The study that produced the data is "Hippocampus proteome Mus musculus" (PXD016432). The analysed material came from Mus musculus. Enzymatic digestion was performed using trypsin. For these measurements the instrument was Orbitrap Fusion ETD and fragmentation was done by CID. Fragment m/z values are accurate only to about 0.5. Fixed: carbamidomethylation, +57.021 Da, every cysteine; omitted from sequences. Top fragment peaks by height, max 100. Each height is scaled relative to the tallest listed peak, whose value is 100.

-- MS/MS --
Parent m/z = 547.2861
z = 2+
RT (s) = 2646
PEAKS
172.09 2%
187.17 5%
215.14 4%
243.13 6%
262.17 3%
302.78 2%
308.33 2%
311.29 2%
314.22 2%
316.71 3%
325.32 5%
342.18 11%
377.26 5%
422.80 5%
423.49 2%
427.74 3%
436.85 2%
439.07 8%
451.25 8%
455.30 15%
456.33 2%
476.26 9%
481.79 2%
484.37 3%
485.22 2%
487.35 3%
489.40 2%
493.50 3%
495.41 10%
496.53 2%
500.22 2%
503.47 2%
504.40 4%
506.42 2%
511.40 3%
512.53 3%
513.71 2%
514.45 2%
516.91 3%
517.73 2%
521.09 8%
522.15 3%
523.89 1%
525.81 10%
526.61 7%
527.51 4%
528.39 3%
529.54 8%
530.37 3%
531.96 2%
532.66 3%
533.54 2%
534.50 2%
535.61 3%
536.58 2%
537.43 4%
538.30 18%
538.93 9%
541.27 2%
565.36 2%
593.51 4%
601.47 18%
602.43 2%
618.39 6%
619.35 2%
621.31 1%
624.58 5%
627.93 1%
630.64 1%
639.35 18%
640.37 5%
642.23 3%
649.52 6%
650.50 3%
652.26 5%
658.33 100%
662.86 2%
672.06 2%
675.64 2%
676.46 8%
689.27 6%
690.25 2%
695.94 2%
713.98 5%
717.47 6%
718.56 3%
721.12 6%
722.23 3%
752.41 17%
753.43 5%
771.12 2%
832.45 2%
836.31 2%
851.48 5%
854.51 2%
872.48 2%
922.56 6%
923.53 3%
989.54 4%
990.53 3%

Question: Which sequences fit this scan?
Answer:
#1 (+43.01)-QAVLYVDSR - 90%

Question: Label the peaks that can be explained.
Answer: 215.14 = a2; 243.13 = b2; 262.17 = y2; 342.18 = b3; 377.26 = y3; 455.30 = b4; 456.33 = b4 isotope; 476.26 = y4; 538.30 = parent-18^2+; 601.47 = b5-17; 602.43 = b5-17 isotope; 618.39 = b5; 619.35 = b5 isotope; 639.35 = y5; 640.37 = y5 isotope; 717.47 = b6; 718.56 = b6 isotope; 752.41 = y6; 753.43 = y6 isotope; 851.48 = y7; 922.56 = y8; 923.53 = y8 isotope

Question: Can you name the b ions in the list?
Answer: b2, b3, b4, b5 and b6.

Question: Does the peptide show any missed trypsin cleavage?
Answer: No.